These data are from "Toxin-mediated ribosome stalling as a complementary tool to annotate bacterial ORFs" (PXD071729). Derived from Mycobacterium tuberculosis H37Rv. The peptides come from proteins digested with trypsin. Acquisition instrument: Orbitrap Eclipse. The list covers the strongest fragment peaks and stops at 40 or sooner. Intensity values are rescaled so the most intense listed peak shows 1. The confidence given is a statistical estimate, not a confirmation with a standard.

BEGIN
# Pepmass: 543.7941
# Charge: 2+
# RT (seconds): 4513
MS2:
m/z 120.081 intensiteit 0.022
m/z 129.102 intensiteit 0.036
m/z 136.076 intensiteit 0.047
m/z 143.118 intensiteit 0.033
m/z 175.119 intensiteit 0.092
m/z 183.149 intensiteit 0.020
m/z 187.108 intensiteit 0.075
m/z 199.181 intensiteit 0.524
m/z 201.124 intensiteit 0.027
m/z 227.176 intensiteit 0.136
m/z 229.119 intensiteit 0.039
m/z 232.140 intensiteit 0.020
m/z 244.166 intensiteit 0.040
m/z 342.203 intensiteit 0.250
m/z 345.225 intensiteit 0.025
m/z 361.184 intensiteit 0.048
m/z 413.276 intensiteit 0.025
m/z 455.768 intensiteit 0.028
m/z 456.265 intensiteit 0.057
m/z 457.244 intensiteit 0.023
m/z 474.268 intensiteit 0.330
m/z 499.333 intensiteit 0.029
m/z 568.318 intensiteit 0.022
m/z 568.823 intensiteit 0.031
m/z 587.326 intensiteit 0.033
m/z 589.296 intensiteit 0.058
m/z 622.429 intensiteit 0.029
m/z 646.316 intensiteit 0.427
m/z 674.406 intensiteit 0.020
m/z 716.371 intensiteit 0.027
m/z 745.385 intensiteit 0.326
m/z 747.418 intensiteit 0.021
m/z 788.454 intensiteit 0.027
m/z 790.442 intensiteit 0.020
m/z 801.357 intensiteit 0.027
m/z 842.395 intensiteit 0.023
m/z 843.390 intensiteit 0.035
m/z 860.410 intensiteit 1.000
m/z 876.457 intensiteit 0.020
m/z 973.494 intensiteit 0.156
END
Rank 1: LLDVGDLGER
Match confidence: firm, 99%
Modifications: none
Molecular formula: C46H79N13O17
Theoretical neutral mass: 1085.5717 Da
Error: +1.8 ppm
Explained intensity: 83%
Bond coverage: 8 of 9
Protein: Manganese-exporting P-type ATPase (ctpC, P9WPT5)
Protein positions: 651-660
Protein's organism: Mycobacterium tuberculosis
Ion assignments:
ion	m/z
y1	175.119
a2	199.181
int. LD-CO	201.124
b2	227.176
int. LD	229.119
b3	342.203
y3	361.184
y4-NH3	457.244
y4	474.268
y5	589.296
y6	646.316
y7	745.385
y8-H2O	842.395
y8-NH3	843.390
y8	860.410
y9	973.494
Likely also present: GLLKPIYEENQLGR (3+, m/z 543.97): y2 232.140, y3 345.225, y5 587.326, b6 622.429, y6 716.371